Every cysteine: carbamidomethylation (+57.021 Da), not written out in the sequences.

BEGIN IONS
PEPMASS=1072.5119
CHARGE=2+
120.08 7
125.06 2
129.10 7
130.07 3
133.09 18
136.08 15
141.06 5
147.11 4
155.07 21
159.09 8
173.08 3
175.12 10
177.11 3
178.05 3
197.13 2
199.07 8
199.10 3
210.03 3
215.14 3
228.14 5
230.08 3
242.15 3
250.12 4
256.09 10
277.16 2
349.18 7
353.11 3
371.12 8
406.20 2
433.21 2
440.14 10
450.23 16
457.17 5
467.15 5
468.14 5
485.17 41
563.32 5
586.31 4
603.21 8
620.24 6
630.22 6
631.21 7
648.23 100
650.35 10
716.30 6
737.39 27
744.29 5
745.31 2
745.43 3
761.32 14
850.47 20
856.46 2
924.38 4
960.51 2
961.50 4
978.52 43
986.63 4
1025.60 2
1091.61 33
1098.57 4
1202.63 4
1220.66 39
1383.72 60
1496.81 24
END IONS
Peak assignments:
y1 +R: 175.12
y3 +SS: 349.18
y4 +T: 450.23
y5 +I: 563.32
y6 +S: 650.35
y7 +S: 737.39
y8 +L: 850.47
y9 +Q: 978.52
y10 +I: 1091.61
y11 +E: 1220.66
y12 +Y: 1383.72
y13 +L: 1496.81
b2 +TN(-nh3): 199.07
b3 +G: 256.09
b4 +D: 371.12
b5 +N: 485.17
b6 +Y: 648.23
b7 +L: 761.32
b8 +Y: 924.38
y4-NH3: 433.21
y9-H2O: 960.51
y9-NH3: 961.50
y11-H2O: 1202.63
b4-H2O: 353.11
b5-H2O: 467.15
b5-NH3: 468.14
b6-H2O: 630.22
b6-NH3: 631.21
b7-NH3: 744.29
a5: 457.17
a6: 620.24
internal IT-H2O: 197.13
internal IT: 215.14
internal DN: 230.08
internal IQ: 242.15
internal YL: 277.16
internal LYE: 406.20
imm(Y): 136.08
ID: TN(-nh3)GDNYLYEIQLSSITSSR (75%); or something else (25%)
Measured neutral mass: 2143.009 Da

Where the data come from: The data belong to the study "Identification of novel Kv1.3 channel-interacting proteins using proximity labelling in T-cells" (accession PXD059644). This one is from Homo sapiens. Recorded for this sample: strain: Jurkat clone E6-1; material: cells; medium: RPMI-1640 with 10% FBS. Proteolytic enzyme: trypsin. The data come from Q Exactive. Fragments with a clear isotope pattern were recalculated as singly charged ions.